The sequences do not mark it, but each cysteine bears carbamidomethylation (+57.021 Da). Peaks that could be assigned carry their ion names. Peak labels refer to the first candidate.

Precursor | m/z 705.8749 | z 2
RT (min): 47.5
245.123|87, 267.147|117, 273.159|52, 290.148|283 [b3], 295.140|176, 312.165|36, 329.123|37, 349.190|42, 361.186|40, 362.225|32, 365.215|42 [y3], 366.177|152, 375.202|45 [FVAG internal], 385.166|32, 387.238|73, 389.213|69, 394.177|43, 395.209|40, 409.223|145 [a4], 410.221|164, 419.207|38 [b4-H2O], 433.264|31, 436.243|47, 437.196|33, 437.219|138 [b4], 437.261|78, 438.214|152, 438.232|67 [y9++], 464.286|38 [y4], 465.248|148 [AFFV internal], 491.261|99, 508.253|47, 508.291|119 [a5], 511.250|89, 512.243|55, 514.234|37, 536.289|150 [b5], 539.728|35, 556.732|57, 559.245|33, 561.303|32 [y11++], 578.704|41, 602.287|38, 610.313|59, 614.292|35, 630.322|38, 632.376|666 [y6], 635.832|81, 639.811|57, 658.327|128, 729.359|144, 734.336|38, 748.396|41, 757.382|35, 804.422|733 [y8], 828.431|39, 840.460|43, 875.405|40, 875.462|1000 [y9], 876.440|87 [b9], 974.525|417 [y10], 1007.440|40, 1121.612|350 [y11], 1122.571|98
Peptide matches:
* AAFFVAGDPAVFAK | 99%
Modifications: none
Precursor mass error: +0.6 ppm
Matched intensity: 60%
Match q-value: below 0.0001
Protein's organism: Caulobacter vibrioides
Observed mass: 1409.735 Da

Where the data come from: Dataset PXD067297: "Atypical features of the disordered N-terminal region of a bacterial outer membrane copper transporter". The sample derives from Caulobacter vibrioides NA1000. The sample: strain: NA1000; medium: PYE. The proteins underwent trypsin digestion. Instrument = timsTOF Pro.